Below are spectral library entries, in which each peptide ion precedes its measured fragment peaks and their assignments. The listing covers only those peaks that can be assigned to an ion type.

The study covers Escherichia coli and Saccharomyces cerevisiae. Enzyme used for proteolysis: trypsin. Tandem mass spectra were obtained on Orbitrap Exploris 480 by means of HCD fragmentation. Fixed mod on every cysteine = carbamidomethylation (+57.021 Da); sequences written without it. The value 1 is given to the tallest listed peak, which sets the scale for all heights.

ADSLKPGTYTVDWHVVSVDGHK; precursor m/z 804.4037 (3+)
BEGIN PEAKS
129.102	1.00 y1-H2O
147.113	0.09 y1
159.092	0.17 W immonium
187.071	0.13 b2
195.088	0.08 internal GH
242.186	0.12 internal LK
256.093	0.27 b3-H2O
256.128	0.06 internal PGT
274.103	0.57 b3
284.171	0.07 y2
324.144	0.11 internal WH
341.190	0.37 y3
359.192	0.13 a4
369.176	0.23 b4-H2O
387.187	0.09 b4
423.214	0.04 internal WHV
456.220	0.07 y4
489.261	0.10 y9++
502.229	0.07 internal TVDW
582.301	0.12 y10++
619.310	0.05 internal PGTYTV
624.311	0.05 y6-H2O
642.319	0.23 y6
723.374	0.06 y7-H2O
741.388	0.41 y7
786.382	0.13 b14++
798.403	0.05 precursor-H2O+++
835.911	0.06 b15++
836.414	0.07 b15++ isotope
840.455	0.37 y8
900.441	0.05 y16++
939.963	0.14 y17-H2O++
948.967	0.47 y17++
977.515	0.19 y9
1013.012	0.07 y18++
1163.584	0.10 y10
1248.615	0.17 b12
1278.614	0.11 y11
1377.689	0.05 y12
1434.699	0.08 b13
END PEAKS
Match confidence: firm, 99%